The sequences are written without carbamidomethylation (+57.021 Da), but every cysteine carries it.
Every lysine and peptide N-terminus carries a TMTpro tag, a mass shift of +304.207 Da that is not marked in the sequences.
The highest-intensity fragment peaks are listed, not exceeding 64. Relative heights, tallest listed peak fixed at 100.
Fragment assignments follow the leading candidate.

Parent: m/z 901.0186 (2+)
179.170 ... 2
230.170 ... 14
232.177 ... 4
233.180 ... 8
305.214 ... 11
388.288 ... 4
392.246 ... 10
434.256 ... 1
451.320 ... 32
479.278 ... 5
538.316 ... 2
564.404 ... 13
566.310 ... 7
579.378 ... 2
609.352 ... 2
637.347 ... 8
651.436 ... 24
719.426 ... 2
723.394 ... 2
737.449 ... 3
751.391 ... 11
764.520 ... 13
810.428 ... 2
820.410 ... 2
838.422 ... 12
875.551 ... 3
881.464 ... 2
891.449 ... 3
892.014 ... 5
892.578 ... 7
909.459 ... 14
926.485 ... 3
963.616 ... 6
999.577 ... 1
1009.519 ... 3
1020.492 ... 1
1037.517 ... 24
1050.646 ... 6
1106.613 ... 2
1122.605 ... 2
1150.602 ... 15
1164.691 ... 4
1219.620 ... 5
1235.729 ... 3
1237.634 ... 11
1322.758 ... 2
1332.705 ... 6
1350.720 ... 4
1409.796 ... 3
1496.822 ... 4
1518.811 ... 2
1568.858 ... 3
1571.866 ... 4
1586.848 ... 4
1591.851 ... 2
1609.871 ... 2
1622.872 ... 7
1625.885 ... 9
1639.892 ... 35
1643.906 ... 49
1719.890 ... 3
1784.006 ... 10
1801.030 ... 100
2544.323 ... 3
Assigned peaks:
y1 +K	451.320
y2 +L	564.404
y3 +S	651.436
y4 +L	764.520
y5 +Q	892.578
y6 +A	963.616
y7 +S	1050.646
y8 +N	1164.691
y9 +A	1235.729
y10 +S	1322.758
y11 +S	1409.796
b1 +S	392.246
b2 +S	479.278
b3 +S	566.310
b4 +A	637.347
b5 +N	751.391
b6 +S	838.422
b7 +A	909.459
b8 +Q	1037.517
b9 +L	1150.602
b10 +S	1237.634
b11 +L	1350.720
y5-NH3	875.551
b6-H2O	820.410
b7-H2O	891.449
b8-NH3	1020.492
b10-H2O	1219.620
b11-H2O	1332.705
a3	538.316
a4	609.352
a5	723.394
a6	810.428
a7	881.464
a8	1009.519
a9	1122.605
precursor-H2O^2+	892.014
precursor	1801.030
tag ion	305.214
Peptide: SSSANSAQLSLK (99%)
Modifications: only the fixed ones
Precursor error: -0.7 ppm
Bond coverage: 11 of 11
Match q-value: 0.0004
From protein: Mitochondrial antiviral-signaling protein isoform X1 (MAVS, A0A9F2R9R2)
Organism: Python bivittatus
Measured neutral mass: 1800.023 Da

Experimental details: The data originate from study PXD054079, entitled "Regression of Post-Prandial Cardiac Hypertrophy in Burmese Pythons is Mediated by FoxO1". Derived from Python bivittatus. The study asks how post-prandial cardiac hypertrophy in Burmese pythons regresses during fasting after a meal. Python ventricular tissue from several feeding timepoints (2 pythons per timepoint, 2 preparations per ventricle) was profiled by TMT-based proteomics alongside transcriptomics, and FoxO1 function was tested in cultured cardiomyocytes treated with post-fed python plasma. Cleavage enzyme: trypsin. The spectra were recorded on Q Exactive HF-X. Charge deconvolution was applied to those fragments whose charge was readable.